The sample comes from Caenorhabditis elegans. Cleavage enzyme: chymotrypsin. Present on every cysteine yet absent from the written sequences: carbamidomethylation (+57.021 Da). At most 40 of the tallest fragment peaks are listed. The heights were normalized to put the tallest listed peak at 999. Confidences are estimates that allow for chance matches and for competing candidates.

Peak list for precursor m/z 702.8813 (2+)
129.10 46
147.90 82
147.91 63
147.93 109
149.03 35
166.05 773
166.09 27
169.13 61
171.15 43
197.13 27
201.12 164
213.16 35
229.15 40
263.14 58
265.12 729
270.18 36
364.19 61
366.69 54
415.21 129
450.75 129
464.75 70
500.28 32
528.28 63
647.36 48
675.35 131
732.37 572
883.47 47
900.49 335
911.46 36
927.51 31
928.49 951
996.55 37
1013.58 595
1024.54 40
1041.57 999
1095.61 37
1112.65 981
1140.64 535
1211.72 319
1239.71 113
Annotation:
m/z 166.05: y1 +M(ox)
m/z 265.12: y2 +V
m/z 364.19: y3 +V
m/z 528.28: b4
m/z 675.35: b5 +F
m/z 732.37: b6 +G
m/z 366.69: b6++
m/z 415.21: b7++ +P
m/z 928.49: b8 +V
m/z 464.75: b8++
m/z 1041.57: b9 +L
m/z 1140.64: b10 +V
m/z 1239.71: b11 +V
m/z 201.12: y2-CH4SO
m/z 911.46: b8-NH3
m/z 1024.54: b9-NH3
m/z 500.28: a4
m/z 647.36: a5
m/z 900.49: a8
m/z 1013.58: a9
m/z 1112.65: a10
m/z 1211.72: a11
m/z 169.13: internal PV-CO
m/z 197.13: internal PV
m/z 213.16: internal VL
Rank 1: REEIFGPVLVVM(ox)
Certainty: firm, 99%
Modified residues: oxidation on M12
Molecular formula: C64H105N15O18S
Calculated mass: 1403.7483 Da
Matched intensity: 91%
Bond coverage: 8 of 11
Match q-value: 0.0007
From protein: Probable methylmalonate-semialdehyde/malonate-semialdehyde dehydrogenase [acylating], mitochondrial (alh-8, P52713)
Organism: Caenorhabditis elegans
Measured neutral mass: 1403.748 Da
Cleavage: one end was not made by the enzyme
Order not shown by the fragments: R1-I4